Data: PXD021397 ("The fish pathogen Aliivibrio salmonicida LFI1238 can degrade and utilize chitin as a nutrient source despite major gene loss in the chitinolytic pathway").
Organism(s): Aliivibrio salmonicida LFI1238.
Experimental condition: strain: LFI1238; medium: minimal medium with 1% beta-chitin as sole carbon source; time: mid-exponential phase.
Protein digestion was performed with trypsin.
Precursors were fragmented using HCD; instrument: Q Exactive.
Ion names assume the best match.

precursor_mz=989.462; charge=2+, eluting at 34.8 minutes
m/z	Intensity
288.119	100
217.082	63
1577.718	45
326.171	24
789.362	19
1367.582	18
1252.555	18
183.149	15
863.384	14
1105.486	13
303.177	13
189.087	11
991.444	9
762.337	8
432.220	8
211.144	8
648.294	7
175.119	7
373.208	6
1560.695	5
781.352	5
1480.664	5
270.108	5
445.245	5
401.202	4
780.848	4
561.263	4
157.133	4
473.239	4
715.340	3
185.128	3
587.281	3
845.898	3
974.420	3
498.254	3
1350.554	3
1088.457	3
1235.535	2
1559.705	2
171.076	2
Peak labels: 175.119 y1 | 303.177 y2 | 432.220 y3 | 561.263 y4 | 648.294 y5 | 762.337 y6 | 863.384 y7 | 991.444 y8 | 1105.486 y9 | 1252.555 y10 | 1367.582 y11 | 1480.664 y12 | 1577.718 y13 | 789.362 y13++ | 845.898 y14++ | 217.082 b2 | 288.119 b3 | 401.202 b4 | 498.254 b5 | 974.420 y8-NH3 | 1088.457 y9-NH3 | 1235.535 y10-NH3 | 1350.554 y11-NH3 | 1559.705 y13-H2O | 1560.695 y13-NH3 | 780.848 y13-NH3++ | 270.108 b3-H2O | 189.087 a2 | 373.208 a4 | 157.133 internal AL-CO | 183.149 internal LP-CO | 185.128 internal AL | 211.144 internal LP | 326.171 internal PLD | 473.239 internal PLDF | 587.281 internal PLDFN | 715.340 internal PLDFNQ | 781.352 y13-NH3++ 13C
Proposed peptides:
1. SEALPLDFNQTNSEEQR, very high, 99%
Modifications: none | Explained intensity: 99% | Protein: Aspartate--tRNA ligase (aspS, B6EGJ1) | Organism: Aliivibrio salmonicida | Order not fixed by the main ion series: S1-E2